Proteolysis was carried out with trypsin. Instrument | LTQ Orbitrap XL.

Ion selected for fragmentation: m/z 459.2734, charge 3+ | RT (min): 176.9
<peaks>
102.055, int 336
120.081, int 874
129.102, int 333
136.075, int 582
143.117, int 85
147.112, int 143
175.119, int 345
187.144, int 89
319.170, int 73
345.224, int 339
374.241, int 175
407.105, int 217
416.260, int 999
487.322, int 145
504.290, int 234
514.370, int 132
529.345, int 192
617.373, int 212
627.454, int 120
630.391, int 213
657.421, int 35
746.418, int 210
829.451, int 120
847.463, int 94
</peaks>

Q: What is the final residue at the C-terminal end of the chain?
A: That is arginine (R).

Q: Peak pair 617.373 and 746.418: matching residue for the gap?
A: They sit 129.045 apart, and that matches glutamate (E) (residue mass 129.043).

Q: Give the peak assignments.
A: 102.055 is Imm-E, 120.081 is Imm-F, 175.119 is y1, 345.224 is y3, 374.241 is int FLL, 416.260 is y4, 504.290 is b4, 529.345 is y5, 617.373 is b5, 630.391 is y6, 746.418 is b6, 829.451 is b7-H2O, 847.463 is b7

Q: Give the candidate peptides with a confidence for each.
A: SRFLLETLAAVR
Probability: 0.99
Other possibilities: n/a

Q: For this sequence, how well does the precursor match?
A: The calculated m/z is 459.2734, so the error is 0.0 ppm.

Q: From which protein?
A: XenA (xenA, Q88NF7), residues 208 to 219.

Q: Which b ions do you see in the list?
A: b4, b5, b6 and b7.

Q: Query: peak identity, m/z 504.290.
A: For m/z 504.290, the assignment is b4: the first 4 residues (SRFL), charge 1+.